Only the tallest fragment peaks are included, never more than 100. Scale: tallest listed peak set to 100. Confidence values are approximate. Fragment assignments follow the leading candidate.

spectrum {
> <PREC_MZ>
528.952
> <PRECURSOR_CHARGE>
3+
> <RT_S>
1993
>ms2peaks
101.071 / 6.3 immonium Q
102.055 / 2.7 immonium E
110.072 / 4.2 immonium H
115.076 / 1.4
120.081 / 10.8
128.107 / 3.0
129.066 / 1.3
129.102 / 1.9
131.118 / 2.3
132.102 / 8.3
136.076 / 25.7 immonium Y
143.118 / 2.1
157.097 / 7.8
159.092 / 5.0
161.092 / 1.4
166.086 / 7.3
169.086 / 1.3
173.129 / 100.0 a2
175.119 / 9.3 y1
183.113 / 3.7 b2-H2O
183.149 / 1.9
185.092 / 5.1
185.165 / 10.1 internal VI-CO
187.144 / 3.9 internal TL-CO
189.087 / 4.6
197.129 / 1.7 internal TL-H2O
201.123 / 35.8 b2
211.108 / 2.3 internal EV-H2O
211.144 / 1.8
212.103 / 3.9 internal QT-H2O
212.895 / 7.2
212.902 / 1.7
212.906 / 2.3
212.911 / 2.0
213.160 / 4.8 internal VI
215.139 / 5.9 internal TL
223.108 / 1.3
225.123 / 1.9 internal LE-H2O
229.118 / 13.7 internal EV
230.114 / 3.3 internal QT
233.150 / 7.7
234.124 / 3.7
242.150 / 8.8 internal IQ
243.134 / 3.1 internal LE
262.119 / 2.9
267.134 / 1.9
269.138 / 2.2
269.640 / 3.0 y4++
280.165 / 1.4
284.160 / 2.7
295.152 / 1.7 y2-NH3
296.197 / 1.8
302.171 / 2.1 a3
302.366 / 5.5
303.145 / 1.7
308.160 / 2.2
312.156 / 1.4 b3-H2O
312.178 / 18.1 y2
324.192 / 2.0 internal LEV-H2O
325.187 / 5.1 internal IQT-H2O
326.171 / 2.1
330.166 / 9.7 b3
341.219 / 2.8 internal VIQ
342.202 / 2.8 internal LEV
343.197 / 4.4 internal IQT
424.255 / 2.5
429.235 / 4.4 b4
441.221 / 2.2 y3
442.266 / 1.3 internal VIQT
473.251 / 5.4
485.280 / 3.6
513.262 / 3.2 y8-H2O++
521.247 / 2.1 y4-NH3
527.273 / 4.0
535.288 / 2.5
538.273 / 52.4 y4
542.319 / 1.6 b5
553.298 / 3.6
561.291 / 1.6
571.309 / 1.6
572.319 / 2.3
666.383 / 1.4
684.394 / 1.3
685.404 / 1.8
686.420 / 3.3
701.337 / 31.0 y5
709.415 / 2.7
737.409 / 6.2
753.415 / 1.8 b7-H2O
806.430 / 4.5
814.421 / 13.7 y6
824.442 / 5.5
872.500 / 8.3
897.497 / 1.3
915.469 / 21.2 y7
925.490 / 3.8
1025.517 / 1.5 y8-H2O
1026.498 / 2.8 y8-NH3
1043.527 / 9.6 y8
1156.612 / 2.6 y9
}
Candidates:
1. SLEVIQTLYPEHR [99%]
Mods: none
Elemental formula: C71H113N19O22
Calculated monoisotopic mass: 1583.8308 Da
Backbone bonds with an ion: 11 of 12
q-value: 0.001
Stretches of unproven order: S1-L2

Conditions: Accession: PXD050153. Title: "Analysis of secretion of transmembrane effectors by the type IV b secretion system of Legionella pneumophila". The biological source of the sample is Legionella pneumophila. The peptides result from digestion with trypsin. Mass spectrometer Q Exactive, fragmentation HCD.